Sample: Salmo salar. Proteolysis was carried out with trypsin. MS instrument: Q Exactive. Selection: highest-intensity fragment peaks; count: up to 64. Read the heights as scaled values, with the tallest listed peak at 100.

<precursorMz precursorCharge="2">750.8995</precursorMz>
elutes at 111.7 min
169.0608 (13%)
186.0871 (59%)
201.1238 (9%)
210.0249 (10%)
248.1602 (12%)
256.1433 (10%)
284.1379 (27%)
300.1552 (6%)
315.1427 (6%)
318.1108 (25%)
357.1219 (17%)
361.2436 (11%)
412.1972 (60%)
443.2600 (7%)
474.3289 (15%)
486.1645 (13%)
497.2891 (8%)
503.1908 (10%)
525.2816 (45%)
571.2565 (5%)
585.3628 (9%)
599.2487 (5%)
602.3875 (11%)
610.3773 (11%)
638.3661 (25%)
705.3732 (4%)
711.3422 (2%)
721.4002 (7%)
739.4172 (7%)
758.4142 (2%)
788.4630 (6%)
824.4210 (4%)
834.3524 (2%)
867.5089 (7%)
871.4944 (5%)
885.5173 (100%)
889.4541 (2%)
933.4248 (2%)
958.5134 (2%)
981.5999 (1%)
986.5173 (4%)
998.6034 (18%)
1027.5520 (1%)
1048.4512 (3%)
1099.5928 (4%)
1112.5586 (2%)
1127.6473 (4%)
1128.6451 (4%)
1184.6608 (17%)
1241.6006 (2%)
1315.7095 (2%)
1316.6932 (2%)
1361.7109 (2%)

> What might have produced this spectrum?
ANMGEIPWQLLTK
Certainty: almost certain, 99%
Alternative assignments: none found

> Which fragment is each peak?
248.1602 = y2; 361.2436 = y3; 474.3289 = y4; 602.3875 = y5; 788.4630 = y6; 885.5173 = y7; 443.2600 = y7 2+; 998.6034 = y8; 1127.6473 = y9; 1184.6608 = y10; 1315.7095 = y11; 186.0871 = b2; 503.1908 = b5; 585.3628 = y5-NH3; 867.5089 = y7-H2O; 169.0608 = b2-NH3; 357.1219 = b4-NH3; 486.1645 = b5-NH3; 599.2487 = b6-NH3; 256.1433 = internal PW-CO; 284.1379 = internal PW; 300.1552 = internal GEI; 315.1427 = internal WQ; 318.1108 = internal MGE; 412.1972 = internal PWQ; 525.2816 = internal IPWQ; 638.3661 = internal PWQLL; 739.4172 = internal PWQLLT; 1128.6451 = y9 isotope

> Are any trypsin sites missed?
The peptide contains none.

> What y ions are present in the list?
y2, y3, y4, y5, y6, y7, y8, y9, y10 and y11.